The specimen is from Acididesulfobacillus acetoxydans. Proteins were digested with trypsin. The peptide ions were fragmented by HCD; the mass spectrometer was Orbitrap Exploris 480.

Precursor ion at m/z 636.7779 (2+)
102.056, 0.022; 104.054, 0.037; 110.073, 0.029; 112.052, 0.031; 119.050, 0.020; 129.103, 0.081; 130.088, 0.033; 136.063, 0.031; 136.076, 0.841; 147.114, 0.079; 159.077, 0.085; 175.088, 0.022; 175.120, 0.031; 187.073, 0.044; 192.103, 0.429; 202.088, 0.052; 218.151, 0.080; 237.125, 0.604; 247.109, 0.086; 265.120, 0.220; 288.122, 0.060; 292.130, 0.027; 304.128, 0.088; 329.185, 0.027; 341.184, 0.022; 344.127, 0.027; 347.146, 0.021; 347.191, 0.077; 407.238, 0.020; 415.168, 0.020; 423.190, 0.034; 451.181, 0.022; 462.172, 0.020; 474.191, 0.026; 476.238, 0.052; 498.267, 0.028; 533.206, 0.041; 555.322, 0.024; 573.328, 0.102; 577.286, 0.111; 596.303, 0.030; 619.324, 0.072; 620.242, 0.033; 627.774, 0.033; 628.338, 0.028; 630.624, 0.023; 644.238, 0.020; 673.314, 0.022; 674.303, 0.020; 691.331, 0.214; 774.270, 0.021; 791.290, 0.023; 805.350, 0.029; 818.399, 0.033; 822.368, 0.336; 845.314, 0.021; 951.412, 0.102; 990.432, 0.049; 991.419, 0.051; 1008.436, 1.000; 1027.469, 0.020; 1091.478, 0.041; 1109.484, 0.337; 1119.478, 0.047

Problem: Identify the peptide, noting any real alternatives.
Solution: YTGEMNTEEAK
Conf.: 0.99
Close rivals: n/a

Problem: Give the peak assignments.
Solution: 1008.436 [y9+]; 136.076 [Y immonium]; 237.125 [a2+]; 1109.484 [y10+]; 822.368 [y7+]; 265.120 [b2+]; 691.331 [y6+]; 577.286 [y5+]; 951.412 [y8+]; 304.128 [b3-H2O+]; 247.109 [b2-H2O+]; 159.077 [TG internal]; 129.103 [y1-H2O+]; 218.151 [y2+]; 147.114 [y1+]; 347.191 [y3+]; 288.122 [TGE internal]; 476.238 [y4+]; 990.432 [y9-H2O+]; 187.073 [GE internal]; 1091.478 [y10-H2O+]; 104.054 [M immonium]; 423.190 [a4+]; 130.088 [y1-NH3+]; 627.774 [prec-H2O++]; 805.350 [y7-NH3+]; 329.185 [y3-H2O+]; 102.056 [E immonium]; 673.314 [y6-H2O+]; 451.181 [b4+]; 674.303 [y6-NH3+]

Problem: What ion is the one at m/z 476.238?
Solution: m/z 476.238, ion y4+, the last 4 residues (EEAK), charge 1+.